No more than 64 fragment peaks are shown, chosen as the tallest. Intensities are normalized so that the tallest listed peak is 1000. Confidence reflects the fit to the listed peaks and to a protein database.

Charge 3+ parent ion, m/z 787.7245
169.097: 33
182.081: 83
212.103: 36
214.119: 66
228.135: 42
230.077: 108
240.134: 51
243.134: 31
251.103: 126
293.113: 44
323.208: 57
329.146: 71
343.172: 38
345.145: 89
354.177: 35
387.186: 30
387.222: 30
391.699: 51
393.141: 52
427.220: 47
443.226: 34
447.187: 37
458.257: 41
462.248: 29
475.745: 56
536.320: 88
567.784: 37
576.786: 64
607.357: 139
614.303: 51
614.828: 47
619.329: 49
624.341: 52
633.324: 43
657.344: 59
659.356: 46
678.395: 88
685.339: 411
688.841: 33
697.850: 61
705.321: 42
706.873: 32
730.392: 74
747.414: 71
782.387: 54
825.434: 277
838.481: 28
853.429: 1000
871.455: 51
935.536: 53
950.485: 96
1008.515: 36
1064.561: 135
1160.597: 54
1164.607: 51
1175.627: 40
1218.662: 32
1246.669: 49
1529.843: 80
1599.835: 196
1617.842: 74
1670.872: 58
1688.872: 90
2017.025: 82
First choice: RQQSGGAPAPPKAAAAASAVNDYY [99%]
Elemental formula: C102H157N31O34
Error: +0.3 ppm
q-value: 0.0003
Protein: C3H1-type domain-containing protein (CELE_Y53G8AR.9, Q9N3F7)
Residues: 282-305
Neutral mass: 2360.152 Da
Order not shown by the fragments: R1-G6, P11-K12, A17-S18, V20-D22
Peak annotations: 169.097 [AP internal], 182.081 [y(1)], 214.119 [VN internal], 230.077 [ND internal], 240.134 [APA internal], 323.208 [PPK internal], 329.146 [VND internal], 343.172 [b(7)^2], 345.145 [y(2)], 391.699 [b(8)^2], 393.141 [NDY internal], 427.220 [b(9)^2], 475.745 [b(10)^2], 536.320 [PPKAAA internal], 614.303 [b(6)], 614.828 [b(13)-H2O^2], 657.344 [a(7)], 659.356 [b(14)^2], 685.339 [b(7)], 730.392 [b(16)^2], 782.387 [b(8)], 825.434 [a(9)], 853.429 [b(9)], 950.485 [b(10)], 1175.627 [b(12)], 1246.669 [b(13)], 1599.835 [b(18)-H2O], 1617.842 [b(18)], 1670.872 [b(19)-H2O], 1688.872 [b(19)], 2017.025 [b(22)]

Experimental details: Species of origin: Caenorhabditis elegans. Sample conditions: strain: syp-4::ha(ie29); gfp::cosa-1(meIs8); genotype: HA-tagged SYP-4, GFP-tagged COSA-1; material: meiotic nuclei from germline; time: young adult (48 hours after L1); medium: peptone-enriched nematode growth medium with E. coli OP50; treatment: bait: anti-HA antibody (SYP-4::HA); extract: anti-HA immunoprecipitation, in-gel digestion. Proteins were cut into peptides with chymotrypsin.